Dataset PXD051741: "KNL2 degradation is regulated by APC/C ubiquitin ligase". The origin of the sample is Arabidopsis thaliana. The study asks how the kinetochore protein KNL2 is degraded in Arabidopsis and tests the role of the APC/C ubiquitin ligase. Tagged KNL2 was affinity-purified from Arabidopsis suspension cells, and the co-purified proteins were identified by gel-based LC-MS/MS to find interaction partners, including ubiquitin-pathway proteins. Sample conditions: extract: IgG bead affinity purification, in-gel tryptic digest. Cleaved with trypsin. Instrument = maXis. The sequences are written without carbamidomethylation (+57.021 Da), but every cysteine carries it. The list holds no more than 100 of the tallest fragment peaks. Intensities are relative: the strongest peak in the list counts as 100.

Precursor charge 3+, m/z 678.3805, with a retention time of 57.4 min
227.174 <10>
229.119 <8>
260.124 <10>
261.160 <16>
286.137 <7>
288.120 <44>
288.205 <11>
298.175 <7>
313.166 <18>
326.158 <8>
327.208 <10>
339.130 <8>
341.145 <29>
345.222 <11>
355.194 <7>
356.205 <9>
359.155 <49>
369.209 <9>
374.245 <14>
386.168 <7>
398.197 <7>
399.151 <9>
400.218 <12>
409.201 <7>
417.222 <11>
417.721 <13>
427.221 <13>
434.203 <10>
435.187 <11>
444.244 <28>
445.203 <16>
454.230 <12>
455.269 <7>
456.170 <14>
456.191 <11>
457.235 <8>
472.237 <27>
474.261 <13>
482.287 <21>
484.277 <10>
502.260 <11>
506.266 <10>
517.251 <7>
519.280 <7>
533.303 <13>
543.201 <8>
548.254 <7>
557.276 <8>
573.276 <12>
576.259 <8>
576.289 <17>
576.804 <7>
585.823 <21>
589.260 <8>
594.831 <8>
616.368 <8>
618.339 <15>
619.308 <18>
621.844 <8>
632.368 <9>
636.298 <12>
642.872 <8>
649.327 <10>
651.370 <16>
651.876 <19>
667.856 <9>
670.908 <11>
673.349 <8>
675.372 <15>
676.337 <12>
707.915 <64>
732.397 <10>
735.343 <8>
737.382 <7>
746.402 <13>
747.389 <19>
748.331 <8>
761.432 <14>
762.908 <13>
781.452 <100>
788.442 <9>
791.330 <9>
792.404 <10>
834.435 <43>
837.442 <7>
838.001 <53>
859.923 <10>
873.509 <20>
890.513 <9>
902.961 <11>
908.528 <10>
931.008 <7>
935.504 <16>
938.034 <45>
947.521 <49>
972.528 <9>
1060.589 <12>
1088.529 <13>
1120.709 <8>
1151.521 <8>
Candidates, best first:
  SAEALFLLQLLSQHHVAR	near certain
Mods: none
Theoretical neutral mass: 2032.1218 Da
Error: -1.0 ppm
Intensity explained: 54%
Cleavages seen: 13 of 17
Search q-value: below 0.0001
Observed mass: 2032.120 Da
Order not shown by the fragments: S1-A2, Q13-H14, V16-R18
Fragment assignments:
* 781.452 = y13++
* 707.915 = y12++
* 838.001 = y14++
* 947.521 = y8
* 359.155 = b4
* 938.034 = y16++
* 288.120 = b3
* 834.435 = y7
* 341.145 = b4-H2O
* 444.244 = a5
* 472.237 = b5
* 585.823 = y10-H2O++
* 482.287 = y4
* 873.509 = y15++
* 747.389 = y6
* 651.876 = y11++ iso1
* 619.308 = b6
* 651.370 = y11++
* 261.160 = int(LF)
* 374.245 = int(LFL)
* 417.721 = y7++
* 474.261 = y8++
* 454.230 = b5-H2O
* 1060.589 = y9
* 345.222 = y3
* 260.124 = a3
* 732.397 = b7
* 227.174 = int(LL)
* 642.872 = y11-NH3++
* 594.831 = y10++
* 409.201 = y7-NH3++